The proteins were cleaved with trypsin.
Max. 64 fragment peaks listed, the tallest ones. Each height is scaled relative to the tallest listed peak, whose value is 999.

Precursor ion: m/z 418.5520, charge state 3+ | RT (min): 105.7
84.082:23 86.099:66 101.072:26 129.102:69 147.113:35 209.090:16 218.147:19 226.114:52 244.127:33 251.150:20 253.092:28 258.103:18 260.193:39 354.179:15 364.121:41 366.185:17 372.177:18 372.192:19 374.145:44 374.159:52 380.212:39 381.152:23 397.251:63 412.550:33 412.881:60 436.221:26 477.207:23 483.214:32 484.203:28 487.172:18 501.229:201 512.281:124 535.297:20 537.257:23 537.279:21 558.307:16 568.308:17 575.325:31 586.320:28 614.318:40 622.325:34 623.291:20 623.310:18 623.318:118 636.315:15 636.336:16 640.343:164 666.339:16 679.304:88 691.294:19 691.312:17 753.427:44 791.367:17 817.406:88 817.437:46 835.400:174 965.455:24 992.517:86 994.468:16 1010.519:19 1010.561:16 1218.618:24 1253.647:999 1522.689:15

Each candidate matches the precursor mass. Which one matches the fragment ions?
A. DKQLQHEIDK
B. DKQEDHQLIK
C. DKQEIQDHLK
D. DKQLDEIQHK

Option C.

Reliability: very strong, 99%
Peak assignments: 147.113 = y1 | 260.193 = y2 | 397.251 = y3 | 512.281 = y4 | 640.343 = y5 | 753.427 = y6 | 1010.519 = y8 | 380.212 = y9+++ | 244.127 = b2 | 372.192 = b3 | 501.229 = b4 | 614.318 = b5 | 994.468 = b8 | 129.102 = y1-H2O | 622.325 = y5-H2O | 623.318 = y5-NH3 | 992.517 = y8-H2O | 226.114 = b2-H2O | 354.179 = b3-H2O | 483.214 = b4-H2O | 484.203 = b4-NH3 | 586.320 = a5 | 412.550 = parent-H2O+++ | 412.881 = parent-NH3+++ | 1253.647 = parent | 381.152 = internal-QDH | 84.082 = Imm-K-NH3 | 86.099 = Imm-L/I | 101.072 = Imm-Q